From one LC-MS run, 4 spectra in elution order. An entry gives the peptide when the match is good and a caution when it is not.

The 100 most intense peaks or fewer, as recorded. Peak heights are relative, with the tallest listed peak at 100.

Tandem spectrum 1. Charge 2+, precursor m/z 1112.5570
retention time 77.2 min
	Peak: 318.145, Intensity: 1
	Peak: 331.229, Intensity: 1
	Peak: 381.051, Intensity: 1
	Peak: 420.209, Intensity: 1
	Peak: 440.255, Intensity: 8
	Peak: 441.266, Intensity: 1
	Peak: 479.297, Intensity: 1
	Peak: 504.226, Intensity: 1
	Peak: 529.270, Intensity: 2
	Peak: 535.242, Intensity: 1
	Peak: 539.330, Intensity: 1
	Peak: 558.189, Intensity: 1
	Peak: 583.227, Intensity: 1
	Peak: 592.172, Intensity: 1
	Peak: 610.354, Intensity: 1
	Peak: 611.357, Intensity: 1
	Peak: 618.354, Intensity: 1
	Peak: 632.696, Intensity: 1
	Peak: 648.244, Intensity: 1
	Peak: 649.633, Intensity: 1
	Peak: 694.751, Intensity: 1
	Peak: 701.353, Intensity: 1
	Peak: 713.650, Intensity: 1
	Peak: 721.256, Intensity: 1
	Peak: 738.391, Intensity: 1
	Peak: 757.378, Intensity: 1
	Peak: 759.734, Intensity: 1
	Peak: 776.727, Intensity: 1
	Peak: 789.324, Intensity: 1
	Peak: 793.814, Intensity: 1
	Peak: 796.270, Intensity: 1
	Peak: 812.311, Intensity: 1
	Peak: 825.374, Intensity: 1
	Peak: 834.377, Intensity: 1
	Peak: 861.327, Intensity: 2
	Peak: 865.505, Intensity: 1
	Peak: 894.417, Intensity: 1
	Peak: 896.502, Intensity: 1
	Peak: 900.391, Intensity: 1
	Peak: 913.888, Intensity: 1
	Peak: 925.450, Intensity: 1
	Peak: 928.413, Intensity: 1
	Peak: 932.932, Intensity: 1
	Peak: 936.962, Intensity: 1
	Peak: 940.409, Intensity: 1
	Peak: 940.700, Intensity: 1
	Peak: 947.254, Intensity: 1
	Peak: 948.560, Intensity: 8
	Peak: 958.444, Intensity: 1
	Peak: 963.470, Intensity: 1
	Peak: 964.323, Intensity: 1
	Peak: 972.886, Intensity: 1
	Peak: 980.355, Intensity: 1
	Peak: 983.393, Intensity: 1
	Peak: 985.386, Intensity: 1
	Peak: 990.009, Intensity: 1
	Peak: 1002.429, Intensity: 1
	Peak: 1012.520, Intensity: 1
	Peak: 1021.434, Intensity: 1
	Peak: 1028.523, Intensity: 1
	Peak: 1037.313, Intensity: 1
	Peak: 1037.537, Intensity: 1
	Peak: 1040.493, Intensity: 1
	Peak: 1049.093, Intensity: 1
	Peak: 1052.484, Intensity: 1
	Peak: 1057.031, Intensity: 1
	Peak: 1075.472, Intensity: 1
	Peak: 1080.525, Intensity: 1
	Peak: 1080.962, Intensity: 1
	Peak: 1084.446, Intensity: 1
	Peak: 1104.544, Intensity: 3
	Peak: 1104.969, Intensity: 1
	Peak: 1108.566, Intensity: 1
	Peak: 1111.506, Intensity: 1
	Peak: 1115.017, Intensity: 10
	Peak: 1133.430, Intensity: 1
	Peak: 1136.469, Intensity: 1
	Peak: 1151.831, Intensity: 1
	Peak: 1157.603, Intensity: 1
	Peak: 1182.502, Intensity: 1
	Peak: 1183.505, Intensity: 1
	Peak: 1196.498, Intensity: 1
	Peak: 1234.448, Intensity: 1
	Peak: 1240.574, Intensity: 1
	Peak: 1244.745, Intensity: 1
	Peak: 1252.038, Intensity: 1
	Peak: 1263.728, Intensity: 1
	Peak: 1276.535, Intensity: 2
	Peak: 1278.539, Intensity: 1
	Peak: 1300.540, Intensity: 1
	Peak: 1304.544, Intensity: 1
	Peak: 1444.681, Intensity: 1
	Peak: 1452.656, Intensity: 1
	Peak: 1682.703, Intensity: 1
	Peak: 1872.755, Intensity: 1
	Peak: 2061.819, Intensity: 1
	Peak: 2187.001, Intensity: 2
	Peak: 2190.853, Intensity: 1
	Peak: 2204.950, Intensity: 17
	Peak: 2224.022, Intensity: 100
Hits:
  M[+15.9949]VAADNQDTSNLPQLAVPAPR (60%)
Neutral mass: 2223.099 Da
Identified fragments: y(9) at 948.560, y(4) at 440.255, b(12) at 1276.535, b(8) at 861.327, y(5) at 539.330, y(6) at 610.354, y(6)+i at 611.357, b(3) at 318.145

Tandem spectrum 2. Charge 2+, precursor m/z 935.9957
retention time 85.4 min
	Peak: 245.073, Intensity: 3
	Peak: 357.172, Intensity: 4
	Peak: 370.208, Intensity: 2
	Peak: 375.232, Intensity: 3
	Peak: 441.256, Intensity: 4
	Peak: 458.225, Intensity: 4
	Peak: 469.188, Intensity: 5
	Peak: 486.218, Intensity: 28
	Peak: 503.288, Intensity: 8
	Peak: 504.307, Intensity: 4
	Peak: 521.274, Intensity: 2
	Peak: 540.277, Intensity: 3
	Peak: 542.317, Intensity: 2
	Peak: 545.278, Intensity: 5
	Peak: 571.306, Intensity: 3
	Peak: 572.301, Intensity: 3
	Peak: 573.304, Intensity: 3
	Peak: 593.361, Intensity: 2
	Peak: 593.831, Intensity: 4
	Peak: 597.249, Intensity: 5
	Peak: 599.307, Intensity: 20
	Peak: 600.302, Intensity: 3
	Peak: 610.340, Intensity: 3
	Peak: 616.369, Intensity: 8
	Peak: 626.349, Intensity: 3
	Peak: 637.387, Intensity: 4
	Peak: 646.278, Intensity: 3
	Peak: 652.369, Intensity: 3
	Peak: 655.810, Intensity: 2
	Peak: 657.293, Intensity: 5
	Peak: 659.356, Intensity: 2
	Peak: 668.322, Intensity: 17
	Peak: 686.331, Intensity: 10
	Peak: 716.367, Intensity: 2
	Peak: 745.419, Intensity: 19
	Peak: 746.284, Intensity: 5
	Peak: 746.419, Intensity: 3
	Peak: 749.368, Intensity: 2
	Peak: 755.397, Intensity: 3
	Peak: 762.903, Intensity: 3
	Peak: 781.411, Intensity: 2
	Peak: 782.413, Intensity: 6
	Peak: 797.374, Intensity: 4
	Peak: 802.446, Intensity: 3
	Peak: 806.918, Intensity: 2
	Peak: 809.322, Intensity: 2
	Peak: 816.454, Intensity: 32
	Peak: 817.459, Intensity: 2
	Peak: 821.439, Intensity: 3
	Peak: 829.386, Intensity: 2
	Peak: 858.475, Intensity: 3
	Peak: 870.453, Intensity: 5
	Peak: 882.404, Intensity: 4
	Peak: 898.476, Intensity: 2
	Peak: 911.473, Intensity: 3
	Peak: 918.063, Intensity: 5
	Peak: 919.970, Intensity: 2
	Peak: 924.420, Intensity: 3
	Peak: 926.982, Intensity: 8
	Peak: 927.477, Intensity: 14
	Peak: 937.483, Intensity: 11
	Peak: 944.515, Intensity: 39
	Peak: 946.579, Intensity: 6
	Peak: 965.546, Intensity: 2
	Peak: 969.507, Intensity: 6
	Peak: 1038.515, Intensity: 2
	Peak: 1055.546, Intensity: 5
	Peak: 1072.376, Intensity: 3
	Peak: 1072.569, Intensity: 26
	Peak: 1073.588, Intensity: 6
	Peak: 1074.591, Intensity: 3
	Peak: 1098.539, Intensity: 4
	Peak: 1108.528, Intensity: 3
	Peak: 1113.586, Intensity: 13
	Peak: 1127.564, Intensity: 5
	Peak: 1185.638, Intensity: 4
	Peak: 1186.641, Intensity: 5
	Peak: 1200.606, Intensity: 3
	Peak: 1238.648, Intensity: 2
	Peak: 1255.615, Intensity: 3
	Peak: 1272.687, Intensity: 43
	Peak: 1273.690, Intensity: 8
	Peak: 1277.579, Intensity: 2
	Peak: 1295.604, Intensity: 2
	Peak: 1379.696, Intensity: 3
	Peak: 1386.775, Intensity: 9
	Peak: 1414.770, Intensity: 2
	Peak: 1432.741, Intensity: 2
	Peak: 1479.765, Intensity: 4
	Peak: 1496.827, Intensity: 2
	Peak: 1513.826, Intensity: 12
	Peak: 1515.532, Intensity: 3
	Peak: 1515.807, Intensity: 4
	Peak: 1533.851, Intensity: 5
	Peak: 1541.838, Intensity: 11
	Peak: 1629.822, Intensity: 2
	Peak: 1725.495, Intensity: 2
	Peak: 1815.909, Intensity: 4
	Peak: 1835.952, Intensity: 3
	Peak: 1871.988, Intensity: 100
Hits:
  LQDEISLQQAELQSLR (99%)
Chemical formula: C79H135N23O29
Explained intensity: 49%
Cleavages seen: 12 of 15
Neutral mass: 1869.977 Da
Identified fragments: y(11) at 1272.687, y(8) at 944.515, y(7) at 816.454, b(4) at 486.218, y(9) at 1072.569, b(5) at 599.307, y(6) at 745.419, b(6)-H2O at 668.322, b(8) at 927.477, b(6) at 686.331, y(11)+i at 1273.690, y(4) at 503.288, precursor-H2O²⁺ at 926.982, y(5) at 616.369, y(10)+i at 1186.641, b(9) at 1055.546, b(4)-NH3 at 469.188, y(15)-H2O²⁺ at 870.453, y(10) at 1185.638, a(4) at 458.225, b(3) at 357.172, a(5) at 571.306, b(11) at 1255.615, y(6)+i at 746.419, y(3) at 375.232, internal-LQQ at 370.208, y(14) at 1629.822, b(9)-NH3 at 1038.515, y(13)-H2O at 1496.827, y(14)-NH3²⁺ at 806.918, b(7)-H2O at 781.411, y(7)+i at 817.459

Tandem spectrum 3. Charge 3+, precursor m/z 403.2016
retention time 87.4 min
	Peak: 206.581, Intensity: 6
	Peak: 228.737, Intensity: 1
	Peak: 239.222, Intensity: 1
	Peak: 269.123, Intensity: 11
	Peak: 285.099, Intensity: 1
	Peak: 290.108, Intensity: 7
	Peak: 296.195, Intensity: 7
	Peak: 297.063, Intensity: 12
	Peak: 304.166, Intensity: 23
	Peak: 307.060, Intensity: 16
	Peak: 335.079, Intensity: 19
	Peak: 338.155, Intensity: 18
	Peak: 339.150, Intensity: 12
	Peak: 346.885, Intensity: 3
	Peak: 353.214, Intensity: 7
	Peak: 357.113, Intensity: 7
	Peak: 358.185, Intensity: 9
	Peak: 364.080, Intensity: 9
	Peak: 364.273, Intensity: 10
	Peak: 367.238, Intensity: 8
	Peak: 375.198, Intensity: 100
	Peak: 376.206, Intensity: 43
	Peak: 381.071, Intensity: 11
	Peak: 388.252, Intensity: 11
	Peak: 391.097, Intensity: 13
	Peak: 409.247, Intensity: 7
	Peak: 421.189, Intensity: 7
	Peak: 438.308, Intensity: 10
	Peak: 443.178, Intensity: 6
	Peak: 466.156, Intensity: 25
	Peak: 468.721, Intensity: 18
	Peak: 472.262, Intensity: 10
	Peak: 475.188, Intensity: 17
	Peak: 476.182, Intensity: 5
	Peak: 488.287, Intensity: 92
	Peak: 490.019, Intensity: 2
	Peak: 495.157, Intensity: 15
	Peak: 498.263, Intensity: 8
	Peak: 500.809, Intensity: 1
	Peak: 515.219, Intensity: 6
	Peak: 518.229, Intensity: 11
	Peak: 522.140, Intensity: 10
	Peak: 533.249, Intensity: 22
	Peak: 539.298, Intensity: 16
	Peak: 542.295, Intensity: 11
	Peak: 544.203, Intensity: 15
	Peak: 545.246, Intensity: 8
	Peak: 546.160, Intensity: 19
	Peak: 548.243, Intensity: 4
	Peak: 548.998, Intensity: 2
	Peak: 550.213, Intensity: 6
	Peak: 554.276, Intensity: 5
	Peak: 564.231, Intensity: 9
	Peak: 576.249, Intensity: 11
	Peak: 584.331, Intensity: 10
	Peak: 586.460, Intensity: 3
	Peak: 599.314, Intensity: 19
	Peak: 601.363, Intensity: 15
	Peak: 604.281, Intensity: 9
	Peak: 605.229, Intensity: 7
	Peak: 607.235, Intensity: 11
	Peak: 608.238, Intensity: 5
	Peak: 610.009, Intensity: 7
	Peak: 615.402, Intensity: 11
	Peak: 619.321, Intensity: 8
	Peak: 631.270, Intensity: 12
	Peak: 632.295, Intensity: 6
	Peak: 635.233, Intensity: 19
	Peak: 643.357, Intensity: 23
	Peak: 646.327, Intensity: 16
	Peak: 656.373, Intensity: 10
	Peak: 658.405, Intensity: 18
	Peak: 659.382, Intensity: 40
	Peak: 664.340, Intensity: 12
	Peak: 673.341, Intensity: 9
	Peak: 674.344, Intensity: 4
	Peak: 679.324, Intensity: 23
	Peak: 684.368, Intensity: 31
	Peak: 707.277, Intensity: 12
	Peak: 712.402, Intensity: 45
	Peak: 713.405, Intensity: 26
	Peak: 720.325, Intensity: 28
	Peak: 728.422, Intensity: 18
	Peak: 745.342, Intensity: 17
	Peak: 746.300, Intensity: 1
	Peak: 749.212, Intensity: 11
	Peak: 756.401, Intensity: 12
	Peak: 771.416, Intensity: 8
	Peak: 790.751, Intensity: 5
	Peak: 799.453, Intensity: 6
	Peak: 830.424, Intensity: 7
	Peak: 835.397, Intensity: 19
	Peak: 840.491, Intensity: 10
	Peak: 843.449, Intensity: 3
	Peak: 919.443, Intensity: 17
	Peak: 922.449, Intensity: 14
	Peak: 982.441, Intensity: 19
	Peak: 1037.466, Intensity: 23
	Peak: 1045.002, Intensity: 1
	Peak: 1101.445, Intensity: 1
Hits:
  TFEDNLIEAR (90%)
Chemical formula: C52H82N14O19
Explained intensity: 21%
Cleavages seen: 4 of 9
Neutral mass: 1206.583 Da
Identified fragments: y(3) at 375.198, y(4) at 488.287, b(6) at 720.325, b(4)-H2O at 475.188, y(5) at 601.363, b(5) at 607.235, y(5)-NH3 at 584.331, y(7) at 830.424, b(5)+i at 608.238

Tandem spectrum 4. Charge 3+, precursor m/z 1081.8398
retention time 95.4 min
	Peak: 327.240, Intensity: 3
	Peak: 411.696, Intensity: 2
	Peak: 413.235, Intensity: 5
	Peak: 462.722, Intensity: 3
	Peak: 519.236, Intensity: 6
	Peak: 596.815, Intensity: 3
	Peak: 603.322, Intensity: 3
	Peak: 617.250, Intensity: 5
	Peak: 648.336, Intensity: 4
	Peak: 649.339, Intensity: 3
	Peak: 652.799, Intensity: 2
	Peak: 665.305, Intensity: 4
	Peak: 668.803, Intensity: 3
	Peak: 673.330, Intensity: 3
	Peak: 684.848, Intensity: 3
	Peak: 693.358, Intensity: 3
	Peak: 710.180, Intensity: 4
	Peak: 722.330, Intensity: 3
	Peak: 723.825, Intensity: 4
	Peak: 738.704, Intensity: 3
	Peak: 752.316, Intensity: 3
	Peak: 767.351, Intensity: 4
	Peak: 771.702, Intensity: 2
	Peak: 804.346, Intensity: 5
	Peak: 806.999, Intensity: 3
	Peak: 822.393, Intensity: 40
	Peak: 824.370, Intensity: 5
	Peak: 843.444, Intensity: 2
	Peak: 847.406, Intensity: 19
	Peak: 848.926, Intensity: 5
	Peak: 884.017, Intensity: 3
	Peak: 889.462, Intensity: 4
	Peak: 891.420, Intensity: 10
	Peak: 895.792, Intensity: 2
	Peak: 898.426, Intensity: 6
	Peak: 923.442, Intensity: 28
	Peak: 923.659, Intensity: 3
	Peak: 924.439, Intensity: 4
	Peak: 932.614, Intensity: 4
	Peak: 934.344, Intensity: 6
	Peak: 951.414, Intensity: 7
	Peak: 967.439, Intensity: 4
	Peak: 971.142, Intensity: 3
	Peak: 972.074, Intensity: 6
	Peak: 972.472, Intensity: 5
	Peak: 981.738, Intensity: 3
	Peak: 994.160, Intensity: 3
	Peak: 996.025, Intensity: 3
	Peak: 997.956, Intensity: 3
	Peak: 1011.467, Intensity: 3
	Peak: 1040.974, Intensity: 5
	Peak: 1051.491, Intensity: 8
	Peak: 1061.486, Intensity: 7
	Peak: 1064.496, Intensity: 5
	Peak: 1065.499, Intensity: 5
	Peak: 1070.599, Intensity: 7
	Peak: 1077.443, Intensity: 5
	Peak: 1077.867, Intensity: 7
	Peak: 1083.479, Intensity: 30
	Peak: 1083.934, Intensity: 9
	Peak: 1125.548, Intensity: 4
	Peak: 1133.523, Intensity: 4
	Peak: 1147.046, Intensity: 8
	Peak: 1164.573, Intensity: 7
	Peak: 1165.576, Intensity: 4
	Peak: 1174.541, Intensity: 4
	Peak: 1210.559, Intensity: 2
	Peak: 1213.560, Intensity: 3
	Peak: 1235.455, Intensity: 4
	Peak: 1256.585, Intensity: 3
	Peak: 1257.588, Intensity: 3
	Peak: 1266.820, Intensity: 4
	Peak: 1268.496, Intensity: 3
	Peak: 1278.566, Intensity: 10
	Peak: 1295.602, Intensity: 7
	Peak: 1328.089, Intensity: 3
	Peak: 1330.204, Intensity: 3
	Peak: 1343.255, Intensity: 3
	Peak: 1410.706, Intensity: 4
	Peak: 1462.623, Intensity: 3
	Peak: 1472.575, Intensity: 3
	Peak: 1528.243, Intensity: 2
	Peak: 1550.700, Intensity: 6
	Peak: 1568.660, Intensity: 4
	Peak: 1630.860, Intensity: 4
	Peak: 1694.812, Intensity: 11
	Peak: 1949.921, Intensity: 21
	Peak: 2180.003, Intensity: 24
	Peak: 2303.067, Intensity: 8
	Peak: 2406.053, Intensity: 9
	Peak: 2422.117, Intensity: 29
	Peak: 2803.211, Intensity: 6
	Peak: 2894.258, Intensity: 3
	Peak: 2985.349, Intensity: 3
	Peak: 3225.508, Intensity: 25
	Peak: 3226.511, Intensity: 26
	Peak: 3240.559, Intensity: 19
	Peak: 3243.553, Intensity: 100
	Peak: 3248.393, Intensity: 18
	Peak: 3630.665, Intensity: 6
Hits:
  VASSSSGNNFLSGSPASPM[+15.9949]GDILQTPQFQM[+15.9949]R (90%)
Chemical formula: C136H215N39O49S2
Explained intensity: 31%
Cleavages seen: 10 of 30
Neutral mass: 3242.498 Da
Identified fragments: y(6) at 822.393, b(25) at 2422.117, y(7) at 923.442, y(20) at 2180.003, y(14)²⁺ at 847.406, b(14)-NH3 at 1278.566, y(8) at 1051.491, y(21)²⁺ at 1147.046, b(24)-H2O at 2303.067, b(14) at 1295.602, y(9) at 1164.573, b(10) at 951.414, b(17) at 1550.700, b(6) at 519.236, b(11) at 1064.496, b(9) at 804.346, b(11)+i at 1065.499, y(9)+i at 1165.576, b(12)-H2O at 1133.523, y(7)+i at 924.439, y(6)²⁺ at 411.696

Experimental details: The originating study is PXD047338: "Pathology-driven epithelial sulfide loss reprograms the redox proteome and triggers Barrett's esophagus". Taxon: Homo sapiens. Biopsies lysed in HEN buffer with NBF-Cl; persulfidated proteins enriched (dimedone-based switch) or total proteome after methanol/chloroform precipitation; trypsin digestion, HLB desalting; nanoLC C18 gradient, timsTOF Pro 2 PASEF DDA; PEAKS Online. Experimental condition: material: esophageal biopsy. The digestion used trypsin. Measured on timsTOF Pro 2.